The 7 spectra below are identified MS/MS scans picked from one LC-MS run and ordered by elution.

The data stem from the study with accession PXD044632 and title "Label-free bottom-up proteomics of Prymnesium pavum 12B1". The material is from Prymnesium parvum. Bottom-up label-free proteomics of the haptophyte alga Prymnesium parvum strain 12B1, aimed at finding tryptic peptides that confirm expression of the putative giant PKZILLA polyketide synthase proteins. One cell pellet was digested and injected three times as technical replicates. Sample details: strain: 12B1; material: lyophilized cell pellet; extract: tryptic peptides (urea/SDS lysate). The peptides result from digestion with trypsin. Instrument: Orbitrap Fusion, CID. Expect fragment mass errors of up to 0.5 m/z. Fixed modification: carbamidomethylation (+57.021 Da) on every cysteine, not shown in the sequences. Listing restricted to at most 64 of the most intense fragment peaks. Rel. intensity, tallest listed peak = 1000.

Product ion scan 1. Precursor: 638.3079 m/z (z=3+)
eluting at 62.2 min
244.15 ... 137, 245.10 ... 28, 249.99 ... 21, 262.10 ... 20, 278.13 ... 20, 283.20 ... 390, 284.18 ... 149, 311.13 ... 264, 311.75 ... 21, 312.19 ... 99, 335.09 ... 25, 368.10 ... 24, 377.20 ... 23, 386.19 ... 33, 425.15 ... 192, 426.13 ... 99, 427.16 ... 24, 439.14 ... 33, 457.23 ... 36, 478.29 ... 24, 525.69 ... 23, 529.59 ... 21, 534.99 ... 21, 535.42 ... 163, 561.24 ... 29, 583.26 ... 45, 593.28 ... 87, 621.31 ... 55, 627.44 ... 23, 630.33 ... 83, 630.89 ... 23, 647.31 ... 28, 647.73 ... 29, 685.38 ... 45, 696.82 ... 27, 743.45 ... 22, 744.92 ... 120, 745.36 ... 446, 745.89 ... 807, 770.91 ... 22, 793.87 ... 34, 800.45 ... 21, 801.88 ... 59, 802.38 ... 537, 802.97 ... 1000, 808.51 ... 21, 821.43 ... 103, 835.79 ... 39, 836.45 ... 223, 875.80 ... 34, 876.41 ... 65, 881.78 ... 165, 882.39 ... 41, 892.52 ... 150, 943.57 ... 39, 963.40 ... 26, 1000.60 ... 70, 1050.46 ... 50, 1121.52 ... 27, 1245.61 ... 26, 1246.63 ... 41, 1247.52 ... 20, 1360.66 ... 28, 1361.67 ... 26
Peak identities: y2 +PK at 244.15, y15²⁺ at 745.36, y16²⁺ +N at 802.38, b2 +YF at 311.13, b3 +N at 425.15, b5 +PV at 621.31, a2 at 283.20, a5 at 593.28, y16³⁺ or b10²⁺ at 535.42
Match: YFNPVGAHPSGQIGEDPK
Estimated probability: 90%
Modifications: none
Elemental formula: C86H125N23O27
Bonds covered: 4 of 17

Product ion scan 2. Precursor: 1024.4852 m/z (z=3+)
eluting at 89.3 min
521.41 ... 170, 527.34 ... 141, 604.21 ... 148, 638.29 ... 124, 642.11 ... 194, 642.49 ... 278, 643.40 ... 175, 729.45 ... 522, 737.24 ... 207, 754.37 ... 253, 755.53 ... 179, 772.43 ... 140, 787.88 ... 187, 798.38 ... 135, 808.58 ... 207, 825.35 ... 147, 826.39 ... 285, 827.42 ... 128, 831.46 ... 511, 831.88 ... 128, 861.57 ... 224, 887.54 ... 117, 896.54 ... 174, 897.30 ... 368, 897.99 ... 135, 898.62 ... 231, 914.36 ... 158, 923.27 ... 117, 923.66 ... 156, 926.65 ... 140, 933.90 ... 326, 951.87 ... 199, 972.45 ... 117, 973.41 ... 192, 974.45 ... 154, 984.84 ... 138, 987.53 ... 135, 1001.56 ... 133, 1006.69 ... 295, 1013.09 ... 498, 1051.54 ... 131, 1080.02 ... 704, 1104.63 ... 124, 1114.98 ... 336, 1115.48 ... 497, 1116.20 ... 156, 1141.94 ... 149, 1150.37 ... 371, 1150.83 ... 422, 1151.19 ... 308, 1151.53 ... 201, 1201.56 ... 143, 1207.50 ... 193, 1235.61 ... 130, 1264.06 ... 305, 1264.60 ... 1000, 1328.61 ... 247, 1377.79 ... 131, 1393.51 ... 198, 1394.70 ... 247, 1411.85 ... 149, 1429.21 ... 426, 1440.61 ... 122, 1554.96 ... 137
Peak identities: y5 at 521.41, y7 +HA at 729.45, y9 +LM at 973.41, y10 +M at 1104.63, y17²⁺ at 887.54, y18²⁺ +A at 923.27, y22²⁺ at 1115.48, y23²⁺ +A at 1150.83, y24²⁺ +L at 1207.50, y25²⁺ +G at 1235.61, y26²⁺ +G at 1264.60, y28²⁺ +GA at 1328.61, y30³⁺ +GS at 933.90, b10 at 772.43, b12 +AA at 914.36, b17 at 1411.85, b23²⁺ at 984.84, b10-H2O at 754.37, b11-H2O at 825.35, b11-NH3 at 826.39, b11-NH3 iso1 at 827.42
Match: QSGGSGAGGLAAGQQAISGGQQVMLMHAGMGTR
Estimated probability: 90%
Modifications: none
Elemental formula: C123H207N43O43S3
Bonds covered: 15 of 32

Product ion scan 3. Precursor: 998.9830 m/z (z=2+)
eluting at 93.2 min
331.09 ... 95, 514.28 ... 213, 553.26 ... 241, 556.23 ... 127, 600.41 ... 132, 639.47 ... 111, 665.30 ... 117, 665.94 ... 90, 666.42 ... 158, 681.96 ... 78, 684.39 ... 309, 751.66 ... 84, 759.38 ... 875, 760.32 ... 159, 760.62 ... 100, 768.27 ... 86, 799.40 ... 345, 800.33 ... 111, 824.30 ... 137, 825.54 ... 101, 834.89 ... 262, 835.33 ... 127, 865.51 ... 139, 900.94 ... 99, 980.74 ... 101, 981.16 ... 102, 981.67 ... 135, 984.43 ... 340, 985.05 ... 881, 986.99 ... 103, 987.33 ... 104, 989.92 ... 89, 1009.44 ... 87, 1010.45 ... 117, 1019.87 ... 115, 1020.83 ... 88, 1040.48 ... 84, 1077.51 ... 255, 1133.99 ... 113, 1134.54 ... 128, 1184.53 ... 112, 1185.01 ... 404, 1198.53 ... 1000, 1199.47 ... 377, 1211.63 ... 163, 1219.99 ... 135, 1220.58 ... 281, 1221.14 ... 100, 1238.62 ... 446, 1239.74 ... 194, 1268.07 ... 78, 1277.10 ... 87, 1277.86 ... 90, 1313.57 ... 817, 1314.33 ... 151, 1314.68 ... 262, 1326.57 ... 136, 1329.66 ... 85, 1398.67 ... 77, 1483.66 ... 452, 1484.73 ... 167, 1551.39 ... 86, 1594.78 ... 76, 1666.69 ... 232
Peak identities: y3 +PSK at 331.09, y7 at 759.38, y11 at 1198.53, y12 +D at 1313.57, y14 +GL at 1483.66, y16²⁺ +LA at 834.89, b5 at 514.28, b7 +GL at 684.39, b8 +D at 799.40, b12 at 1238.62, b16 at 1666.69, b6-H2O at 553.26, b7-H2O at 666.42, b12-H2O at 1220.58, precursor-H2O²⁺ at 989.92, y7 iso1 at 760.32, b8 iso1 at 800.33, y11 iso1 at 1199.47, b12 iso1 at 1239.74, y14 iso1 at 1484.73
Match: SIELAGLDPDNLPESDPSK
Estimated probability: 90%
Modifications: none
Elemental formula: C85H137N21O34
Bonds covered: 6 of 18

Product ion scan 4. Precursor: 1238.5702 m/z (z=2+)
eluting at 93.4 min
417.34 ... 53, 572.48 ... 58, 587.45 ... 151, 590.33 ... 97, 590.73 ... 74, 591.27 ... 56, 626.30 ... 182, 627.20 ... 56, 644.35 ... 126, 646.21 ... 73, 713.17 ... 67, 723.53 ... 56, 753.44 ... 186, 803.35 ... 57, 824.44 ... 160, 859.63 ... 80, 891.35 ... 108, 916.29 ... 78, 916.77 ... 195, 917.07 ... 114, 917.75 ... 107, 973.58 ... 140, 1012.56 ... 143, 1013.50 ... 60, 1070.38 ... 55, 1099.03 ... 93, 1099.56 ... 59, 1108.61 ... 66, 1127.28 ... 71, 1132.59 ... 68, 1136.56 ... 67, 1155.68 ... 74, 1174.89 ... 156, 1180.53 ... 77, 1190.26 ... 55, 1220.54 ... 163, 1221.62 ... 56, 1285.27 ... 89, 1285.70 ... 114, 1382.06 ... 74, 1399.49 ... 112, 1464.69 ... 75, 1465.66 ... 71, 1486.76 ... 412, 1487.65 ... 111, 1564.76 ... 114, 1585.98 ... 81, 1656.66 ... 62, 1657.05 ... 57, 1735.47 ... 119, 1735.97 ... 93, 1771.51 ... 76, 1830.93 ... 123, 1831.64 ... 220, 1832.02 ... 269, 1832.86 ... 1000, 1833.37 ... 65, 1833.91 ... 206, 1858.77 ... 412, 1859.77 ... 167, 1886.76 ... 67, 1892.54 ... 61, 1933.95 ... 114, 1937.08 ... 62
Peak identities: y5 at 590.33, y6 +Y at 753.44, y7 +A at 824.44, y9 +GM at 1012.56, y12 +GTD at 1285.70, y13 +N at 1399.49, y14 +S at 1486.76, y16 +GI at 1656.66, y18 +SD at 1858.77, b15 at 1464.69, b19 at 1886.76, y5-H2O at 572.48, y22-H2O²⁺ at 1099.03, b8-NH3 at 803.35, b9-H2O at 859.63, b10-NH3 at 973.58, a13 at 1220.54, y9 iso1 at 1013.50, b15 iso1 at 1465.66, y14 iso1 at 1487.65, y18 iso1 at 1859.77
Match: FNSIGVSDGISNGTDGMAYSLQSR
Estimated probability: 90%
Modifications: none
Elemental formula: C103H162N30O39S
Bonds covered: 9 of 23

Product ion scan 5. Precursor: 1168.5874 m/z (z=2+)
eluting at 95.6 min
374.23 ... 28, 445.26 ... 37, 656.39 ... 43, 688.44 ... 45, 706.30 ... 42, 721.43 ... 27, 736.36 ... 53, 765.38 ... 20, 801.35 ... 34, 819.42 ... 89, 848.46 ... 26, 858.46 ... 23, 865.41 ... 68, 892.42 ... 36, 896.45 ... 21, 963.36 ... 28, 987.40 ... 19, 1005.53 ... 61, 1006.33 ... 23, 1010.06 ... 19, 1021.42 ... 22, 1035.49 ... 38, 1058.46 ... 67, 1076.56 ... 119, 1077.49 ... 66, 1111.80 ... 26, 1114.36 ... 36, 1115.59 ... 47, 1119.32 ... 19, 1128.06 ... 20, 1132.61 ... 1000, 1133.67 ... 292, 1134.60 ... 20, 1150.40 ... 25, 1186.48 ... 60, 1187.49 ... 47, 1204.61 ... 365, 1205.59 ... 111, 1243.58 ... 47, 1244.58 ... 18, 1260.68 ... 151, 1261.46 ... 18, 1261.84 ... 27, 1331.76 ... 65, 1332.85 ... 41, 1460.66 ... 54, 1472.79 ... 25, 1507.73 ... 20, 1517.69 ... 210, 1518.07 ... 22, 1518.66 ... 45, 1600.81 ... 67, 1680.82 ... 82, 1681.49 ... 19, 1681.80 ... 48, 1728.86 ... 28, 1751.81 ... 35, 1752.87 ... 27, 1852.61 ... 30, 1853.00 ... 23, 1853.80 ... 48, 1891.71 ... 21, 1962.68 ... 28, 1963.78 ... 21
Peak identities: y3 +INK at 374.23, y4 +A at 445.26, y6 +QY at 736.36, y7 +E at 865.41, y9 +GL at 1035.49, y10 +P at 1132.61, y11 +Q at 1260.68, y12 +A at 1331.76, y13 +E at 1460.66, y14 +G at 1517.69, y15 +Y at 1680.82, y16 +A at 1751.81, y17 +T at 1853.00, b7 at 656.39, b8 +Y at 819.42, b10 +GE at 1005.53, b11 +A at 1076.56, b12 +Q at 1204.61, b16 at 1600.81, b17 +Q at 1728.86, y10-NH3 at 1115.59, y11-NH3 at 1243.58, b8-H2O at 801.35, b9-H2O at 858.46, b10-H2O at 987.40, b11-H2O at 1058.46, b10 iso1 at 1006.33, b11 iso1 at 1077.49, y10 iso1 at 1133.67, b12 iso1 at 1205.59, y11-NH3 iso1 at 1244.58, y12 iso1 at 1332.85, y16 iso1 at 1752.87
Match: LADAITAYGEAQPGLEQYAINK
Estimated probability: 99%
Modifications: none
Elemental formula: C104H162N26O35
Bonds covered: 14 of 21

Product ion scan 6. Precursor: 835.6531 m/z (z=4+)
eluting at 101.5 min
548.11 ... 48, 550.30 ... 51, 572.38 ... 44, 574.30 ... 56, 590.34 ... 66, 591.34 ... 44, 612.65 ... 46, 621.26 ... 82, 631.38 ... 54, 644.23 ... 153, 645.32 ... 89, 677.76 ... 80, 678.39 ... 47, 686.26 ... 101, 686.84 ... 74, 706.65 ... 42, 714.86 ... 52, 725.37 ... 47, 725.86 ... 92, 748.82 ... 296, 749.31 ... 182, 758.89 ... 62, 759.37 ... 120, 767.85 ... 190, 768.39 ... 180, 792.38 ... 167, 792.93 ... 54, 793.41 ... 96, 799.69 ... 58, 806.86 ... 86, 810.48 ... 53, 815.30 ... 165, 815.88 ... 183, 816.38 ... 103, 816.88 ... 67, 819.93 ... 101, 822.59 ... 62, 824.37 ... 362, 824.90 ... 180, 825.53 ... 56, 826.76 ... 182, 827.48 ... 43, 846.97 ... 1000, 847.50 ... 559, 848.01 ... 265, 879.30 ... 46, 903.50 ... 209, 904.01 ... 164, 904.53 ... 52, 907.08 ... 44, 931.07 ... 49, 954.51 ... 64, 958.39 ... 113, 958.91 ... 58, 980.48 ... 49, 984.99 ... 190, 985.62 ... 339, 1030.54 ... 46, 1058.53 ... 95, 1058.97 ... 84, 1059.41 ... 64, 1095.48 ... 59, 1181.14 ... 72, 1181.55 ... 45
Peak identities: y10 at 954.51, y12 +NI at 1181.55, y17²⁺ at 846.97, y18²⁺ +L at 903.50, y19²⁺ +Y at 984.99, y20²⁺ +M(ox) at 1058.53, b5 at 550.30, b6 +A at 621.26, b7 +G at 678.39, b8 +N at 792.38, b9 +S at 879.30, b10 +T at 980.48, b11 +D at 1095.48, b13²⁺ +EM(ox) at 686.26, b14²⁺ +Y at 767.85, y21³⁺ or y15²⁺ at 749.31, b15²⁺ or y9-NH3 at 824.37
Match: HIADLAGNSTDEM(ox)YLPVPAFNIINGGSHAGNK
Estimated probability: 90%
Modifications: oxidation on M13
Elemental formula: C145H223N41O48S
Bonds covered: 13 of 31

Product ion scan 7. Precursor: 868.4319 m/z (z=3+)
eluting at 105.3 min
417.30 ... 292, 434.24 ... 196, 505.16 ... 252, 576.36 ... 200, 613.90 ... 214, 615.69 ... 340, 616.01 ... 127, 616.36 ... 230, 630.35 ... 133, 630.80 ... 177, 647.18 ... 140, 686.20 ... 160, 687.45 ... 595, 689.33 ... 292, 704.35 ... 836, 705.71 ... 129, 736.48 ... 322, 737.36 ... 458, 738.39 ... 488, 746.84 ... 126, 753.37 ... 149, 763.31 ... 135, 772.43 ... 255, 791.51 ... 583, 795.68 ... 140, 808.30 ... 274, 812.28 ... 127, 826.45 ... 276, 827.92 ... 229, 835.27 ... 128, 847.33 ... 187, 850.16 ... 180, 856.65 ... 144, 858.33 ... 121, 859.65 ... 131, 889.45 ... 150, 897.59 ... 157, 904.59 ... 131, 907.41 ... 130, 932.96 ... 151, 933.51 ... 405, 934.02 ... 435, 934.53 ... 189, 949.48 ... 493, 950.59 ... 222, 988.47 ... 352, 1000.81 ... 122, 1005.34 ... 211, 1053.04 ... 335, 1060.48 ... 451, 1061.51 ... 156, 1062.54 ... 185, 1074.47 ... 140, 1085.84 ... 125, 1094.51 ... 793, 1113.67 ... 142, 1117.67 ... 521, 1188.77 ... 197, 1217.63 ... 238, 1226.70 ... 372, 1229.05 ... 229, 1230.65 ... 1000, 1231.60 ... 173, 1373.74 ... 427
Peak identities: y4 at 434.24, y5 +A at 505.16, y6 +A at 576.36, y7 +A at 647.18, y8 +G at 704.35, y9 +S at 791.51, y10 +L at 904.59, y13 +GGV at 1117.67, y20²⁺ at 889.45, b8 at 826.45, b9 +A at 897.59, b12 +YGA at 1188.77, b19²⁺ at 907.41, b24²⁺ at 1085.84, b27²⁺ +DAT at 1229.05, y4-NH3 at 417.30, y7-NH3 or b13²⁺ at 630.35, y18²⁺ or b16²⁺ at 772.43, y12 or b10 at 1060.48
Match: SINPDEAVAYGAAVQGGVLSGAAADATK
Estimated probability: 90%
Modifications: none
Elemental formula: C111H179N31O41
Bonds covered: 12 of 27